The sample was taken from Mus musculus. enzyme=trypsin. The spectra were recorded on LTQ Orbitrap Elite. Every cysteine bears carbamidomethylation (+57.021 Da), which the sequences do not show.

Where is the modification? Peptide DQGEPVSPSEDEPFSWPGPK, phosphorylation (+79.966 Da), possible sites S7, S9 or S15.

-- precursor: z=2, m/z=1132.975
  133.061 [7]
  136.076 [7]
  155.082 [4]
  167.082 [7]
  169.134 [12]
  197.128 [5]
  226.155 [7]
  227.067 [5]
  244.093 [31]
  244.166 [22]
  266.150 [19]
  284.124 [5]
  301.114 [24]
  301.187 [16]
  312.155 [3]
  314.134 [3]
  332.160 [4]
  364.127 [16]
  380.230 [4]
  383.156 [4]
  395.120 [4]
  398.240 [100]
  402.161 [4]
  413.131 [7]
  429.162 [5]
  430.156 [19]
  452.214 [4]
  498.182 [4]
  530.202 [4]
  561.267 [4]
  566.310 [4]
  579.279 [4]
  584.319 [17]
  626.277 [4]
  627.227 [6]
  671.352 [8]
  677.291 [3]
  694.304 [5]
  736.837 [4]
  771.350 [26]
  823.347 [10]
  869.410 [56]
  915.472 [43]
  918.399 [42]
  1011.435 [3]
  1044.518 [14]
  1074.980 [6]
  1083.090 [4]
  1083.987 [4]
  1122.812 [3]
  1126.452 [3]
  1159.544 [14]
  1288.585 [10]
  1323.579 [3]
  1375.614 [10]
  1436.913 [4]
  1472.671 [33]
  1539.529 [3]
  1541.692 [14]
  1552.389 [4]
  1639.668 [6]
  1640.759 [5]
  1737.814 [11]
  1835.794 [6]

S7 is the site: DQGEPVS[+79.9663]PSEDEPFSWPGPK. The assignment to S7 agrees with y13++ at 736.837, y12+ at 1375.614 and y13+ at 1472.671, while the assignment to S9 does not. Modification at S7 explains y8+ at 915.472, y9+ at 1044.518 and y13+ at 1472.671; modification at S15 does not.

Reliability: very high
Labelled peaks: 398.240 [y4+], 869.410 [y16-H3PO4++], 915.472 [y8+], 918.399 [y16++], 1472.671 [y13+], 244.093 [b2+], 771.350 [y14-H3PO4++], 301.114 [b3+], 244.166 [y2+], 430.156 [b4+], 584.319 [y5+], 364.127 [internal-PVS[+79.9663]], 301.187 [y3+], 1541.692 [y14-H3PO4+], 1044.518 [y9+], 1159.544 [y10+], 169.134 [internal-PV-CO], 1737.814 [y16-H3PO4+], 1288.585 [y11+], 1375.614 [y12+], 671.352 [y6+], 413.131 [b4-NH3+], 226.155 [y2-H2O+], 1639.668 [y14+], 1835.794 [y16+], 197.128 [internal-PV], 227.067 [b2-NH3+], 284.124 [internal-GEP], 429.162 [internal-PSED], 1640.759 [y15-H3PO4+], 1083.987 [prec-H3PO4++], 402.161 [a4+], 626.277 [b6+], 380.230 [y4-H2O+], 736.837 [y13++], 332.160 [internal-PFS], 155.082 [internal-PG], 314.134 [internal-PSE], 1011.435 [y18++]